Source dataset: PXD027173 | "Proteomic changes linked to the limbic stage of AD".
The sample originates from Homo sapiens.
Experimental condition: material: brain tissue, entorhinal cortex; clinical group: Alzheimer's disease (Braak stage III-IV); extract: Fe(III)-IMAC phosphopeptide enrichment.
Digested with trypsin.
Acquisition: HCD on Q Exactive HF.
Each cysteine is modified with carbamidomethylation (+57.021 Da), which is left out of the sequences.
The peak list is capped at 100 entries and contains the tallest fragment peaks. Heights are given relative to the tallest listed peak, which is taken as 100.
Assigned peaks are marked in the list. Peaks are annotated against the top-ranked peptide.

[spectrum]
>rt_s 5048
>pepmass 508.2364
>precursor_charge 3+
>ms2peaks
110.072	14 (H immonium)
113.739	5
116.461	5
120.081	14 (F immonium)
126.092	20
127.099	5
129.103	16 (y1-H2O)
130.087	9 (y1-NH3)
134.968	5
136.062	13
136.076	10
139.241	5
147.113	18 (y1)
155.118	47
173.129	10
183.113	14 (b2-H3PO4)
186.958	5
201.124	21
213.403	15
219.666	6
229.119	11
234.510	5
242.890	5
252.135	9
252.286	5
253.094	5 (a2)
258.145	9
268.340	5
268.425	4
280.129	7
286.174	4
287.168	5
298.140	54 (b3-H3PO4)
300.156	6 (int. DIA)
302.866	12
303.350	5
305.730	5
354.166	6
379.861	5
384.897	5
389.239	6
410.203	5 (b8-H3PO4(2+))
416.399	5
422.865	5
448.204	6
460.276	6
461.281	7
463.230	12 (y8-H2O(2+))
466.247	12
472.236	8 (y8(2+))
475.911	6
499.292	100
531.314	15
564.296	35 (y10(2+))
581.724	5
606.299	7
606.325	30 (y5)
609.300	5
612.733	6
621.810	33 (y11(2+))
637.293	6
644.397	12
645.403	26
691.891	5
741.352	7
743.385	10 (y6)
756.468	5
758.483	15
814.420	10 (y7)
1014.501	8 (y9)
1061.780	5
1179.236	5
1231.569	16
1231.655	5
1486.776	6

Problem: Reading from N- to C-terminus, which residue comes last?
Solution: K, lysine.

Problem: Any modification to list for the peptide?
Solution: Yes, specifically phosphorylation on S1.

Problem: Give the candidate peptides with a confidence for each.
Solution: S(ph)LDIAEAHPQFSK (0.99)
Probably mixed in: QEILAALEK (2+), giving y3 389.239, y4 460.276, y5 531.314, y6 644.397